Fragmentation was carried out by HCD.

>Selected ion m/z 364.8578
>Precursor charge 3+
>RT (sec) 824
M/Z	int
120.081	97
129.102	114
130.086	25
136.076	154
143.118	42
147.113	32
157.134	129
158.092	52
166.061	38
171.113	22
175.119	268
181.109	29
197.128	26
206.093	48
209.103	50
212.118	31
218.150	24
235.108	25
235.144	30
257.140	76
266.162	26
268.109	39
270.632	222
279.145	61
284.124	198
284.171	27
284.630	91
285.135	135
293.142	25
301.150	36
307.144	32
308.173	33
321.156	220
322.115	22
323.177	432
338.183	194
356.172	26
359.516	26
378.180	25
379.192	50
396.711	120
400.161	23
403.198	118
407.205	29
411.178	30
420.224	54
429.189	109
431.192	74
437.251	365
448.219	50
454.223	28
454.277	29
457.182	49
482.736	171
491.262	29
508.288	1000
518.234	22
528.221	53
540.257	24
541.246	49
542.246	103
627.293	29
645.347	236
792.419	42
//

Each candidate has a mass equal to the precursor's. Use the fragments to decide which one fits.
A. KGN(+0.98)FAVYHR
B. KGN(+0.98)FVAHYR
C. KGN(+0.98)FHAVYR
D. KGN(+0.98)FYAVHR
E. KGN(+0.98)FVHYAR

The answer is C, KGN(+0.98)FHAVYR. Compare the matched b and y ions: 9 for A, 10 for B, 13 for C, 9 for D and 9 for E.

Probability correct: 99%
Annotated peaks: 175.119 (y(1)), 338.183 (y(2)), 437.251 (y(3)), 508.288 (y(4)), 645.347 (y(5)), 323.177 (y(5)(2+)), 792.419 (y(6)), 396.711 (y(6)(2+)), 454.223 (y(7)(2+)), 482.736 (y(8)(2+)), 301.150 (b(3)), 448.219 (b(4)), 293.142 (b(5)(2+)), 158.092 (y(1)-NH3), 321.156 (y(2)-NH3), 420.224 (y(3)-NH3), 491.262 (y(4)-NH3), 284.124 (b(3)-NH3), 431.192 (b(4)-NH3), 284.630 (b(5)-NH3(2+)), 143.118 (internal AV-CO), 171.113 (internal AV), 181.109 (internal HA-CO), 209.103 (internal HA), 257.140 (internal FH-CO), 285.135 (internal FH), 308.173 (internal HAV), 356.172 (internal FHA), 400.161 (internal N(+0.98)FH), 457.182 (internal GN(+0.98)FH), 120.081 (immonium F), 136.076 (immonium Y)